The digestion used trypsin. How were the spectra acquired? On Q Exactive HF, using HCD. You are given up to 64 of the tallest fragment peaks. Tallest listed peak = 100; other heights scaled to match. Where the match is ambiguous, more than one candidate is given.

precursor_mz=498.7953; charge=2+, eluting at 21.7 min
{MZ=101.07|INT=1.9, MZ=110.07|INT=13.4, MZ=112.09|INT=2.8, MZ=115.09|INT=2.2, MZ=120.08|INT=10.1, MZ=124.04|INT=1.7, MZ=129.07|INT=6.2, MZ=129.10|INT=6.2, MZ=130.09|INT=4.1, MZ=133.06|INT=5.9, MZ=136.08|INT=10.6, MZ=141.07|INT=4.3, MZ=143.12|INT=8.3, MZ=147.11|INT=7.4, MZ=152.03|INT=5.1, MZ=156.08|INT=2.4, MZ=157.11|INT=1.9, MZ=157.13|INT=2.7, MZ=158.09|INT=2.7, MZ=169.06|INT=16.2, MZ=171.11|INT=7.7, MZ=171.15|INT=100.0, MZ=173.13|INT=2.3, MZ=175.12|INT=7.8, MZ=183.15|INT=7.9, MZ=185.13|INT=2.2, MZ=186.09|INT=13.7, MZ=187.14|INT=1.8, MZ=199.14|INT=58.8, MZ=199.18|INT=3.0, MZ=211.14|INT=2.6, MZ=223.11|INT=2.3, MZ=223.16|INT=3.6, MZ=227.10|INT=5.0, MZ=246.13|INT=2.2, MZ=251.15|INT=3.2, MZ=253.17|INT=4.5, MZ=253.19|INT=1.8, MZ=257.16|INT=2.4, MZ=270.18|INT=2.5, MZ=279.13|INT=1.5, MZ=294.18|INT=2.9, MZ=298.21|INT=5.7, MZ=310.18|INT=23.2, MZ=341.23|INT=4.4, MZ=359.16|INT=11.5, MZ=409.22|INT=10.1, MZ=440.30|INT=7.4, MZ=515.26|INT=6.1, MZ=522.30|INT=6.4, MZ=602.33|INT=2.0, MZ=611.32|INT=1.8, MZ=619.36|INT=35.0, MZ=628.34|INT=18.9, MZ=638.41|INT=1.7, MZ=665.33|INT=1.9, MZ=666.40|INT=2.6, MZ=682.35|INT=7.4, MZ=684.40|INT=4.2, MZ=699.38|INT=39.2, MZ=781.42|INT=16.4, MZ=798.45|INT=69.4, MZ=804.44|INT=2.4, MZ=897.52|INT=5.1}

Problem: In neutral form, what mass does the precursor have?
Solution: Result 995.576 Da; calc: (m/z − 1.00728) × 2.

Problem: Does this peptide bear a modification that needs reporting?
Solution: No, there is none to report.

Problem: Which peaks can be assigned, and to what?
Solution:
133.06 → y1 +N
359.16 → y3 +PE
515.26 → y4 +R
628.34 → y5 +I
699.38 → y6 +A
798.45 → y7 +V
897.52 → y8 +V
199.14 → b2 +VV
298.21 → b3 +V
611.32 → y5-NH3
682.35 → y6-NH3
781.42 → y7-NH3
171.15 → a2
143.12 → VA-CO internal
157.13 → AI-CO internal
171.11 → VA internal
185.13 → AI internal
227.10 → PE internal
270.18 → VVA internal
341.23 → AIR internal
440.30 → VAIR internal
112.09 → imm R-NH3

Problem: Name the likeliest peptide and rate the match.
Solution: VVVAIRPEN (confident, 99%)

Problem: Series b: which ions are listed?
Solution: b2 and b3.

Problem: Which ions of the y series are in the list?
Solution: y1, y3, y4, y5, y6, y7 and y8.